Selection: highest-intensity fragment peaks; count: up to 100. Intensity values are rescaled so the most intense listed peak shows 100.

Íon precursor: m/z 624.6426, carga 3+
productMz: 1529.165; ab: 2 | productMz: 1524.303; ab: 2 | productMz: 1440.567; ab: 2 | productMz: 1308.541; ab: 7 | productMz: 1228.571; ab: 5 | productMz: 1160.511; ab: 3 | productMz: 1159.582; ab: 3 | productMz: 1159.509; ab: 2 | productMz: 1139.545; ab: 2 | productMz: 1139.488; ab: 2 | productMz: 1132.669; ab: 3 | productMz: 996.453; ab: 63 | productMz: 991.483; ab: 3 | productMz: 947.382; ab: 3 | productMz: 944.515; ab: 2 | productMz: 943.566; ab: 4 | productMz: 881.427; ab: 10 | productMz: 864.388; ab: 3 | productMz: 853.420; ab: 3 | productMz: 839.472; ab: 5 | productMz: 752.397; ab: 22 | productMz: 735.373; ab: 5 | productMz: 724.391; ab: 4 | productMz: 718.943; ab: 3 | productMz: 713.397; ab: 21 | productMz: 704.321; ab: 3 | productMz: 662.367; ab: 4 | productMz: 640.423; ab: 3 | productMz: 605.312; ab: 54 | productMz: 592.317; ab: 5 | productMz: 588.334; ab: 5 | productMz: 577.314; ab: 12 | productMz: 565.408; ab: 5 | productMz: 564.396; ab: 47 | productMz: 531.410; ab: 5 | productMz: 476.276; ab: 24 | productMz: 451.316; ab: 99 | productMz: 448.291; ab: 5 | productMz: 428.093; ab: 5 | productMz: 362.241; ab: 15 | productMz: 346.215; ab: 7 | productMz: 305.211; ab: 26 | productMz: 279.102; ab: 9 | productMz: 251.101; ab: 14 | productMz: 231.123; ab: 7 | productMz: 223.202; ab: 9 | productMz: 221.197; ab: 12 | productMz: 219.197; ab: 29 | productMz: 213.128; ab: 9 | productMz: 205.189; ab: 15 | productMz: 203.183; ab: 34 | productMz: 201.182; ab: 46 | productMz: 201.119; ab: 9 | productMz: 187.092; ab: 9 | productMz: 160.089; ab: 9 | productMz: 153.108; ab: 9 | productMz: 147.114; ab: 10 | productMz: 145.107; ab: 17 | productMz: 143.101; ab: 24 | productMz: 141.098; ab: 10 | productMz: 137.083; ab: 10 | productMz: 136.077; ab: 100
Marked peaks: y1 +K[iTRAQ8plex] 451.316; y2 +L 564.396; y3 +C[Methylthio] 713.397; y5 +DY 991.483; b1 +[iTRAQ8plex]-G 362.241; b2 +N 476.276; b3 +E 605.312; b4 +F 752.397; b5 +E 881.427; b6 +D 996.453; b7 +Y 1159.509; b8 +C[Methylthio] 1308.541; b4-NH3 735.373; b5-NH3 864.388; a2 448.291; a3 577.314; a4 724.391; int DYC[Methylthio] 428.093; immonium Y 136.077; tag ion 305.211
Ranked matches: {"[iTRAQ8plex]-GNEFEDYC[Methylthio]LK[iTRAQ8plex]": "confident"}
Molecular formula: C68[13C]14H126N18[15N]2O25S2 | Calculated mass: 1870.9055 Da | Error: +0.3 ppm | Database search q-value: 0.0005 | Order not fixed by the main ion series: none

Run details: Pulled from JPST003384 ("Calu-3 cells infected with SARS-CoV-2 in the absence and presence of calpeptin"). Sample source (organism): Homo sapiens. Sample details: strain: Calu-3; material: cells. Digestion enzyme: trypsin. Spectra were acquired on TripleTOF 5600.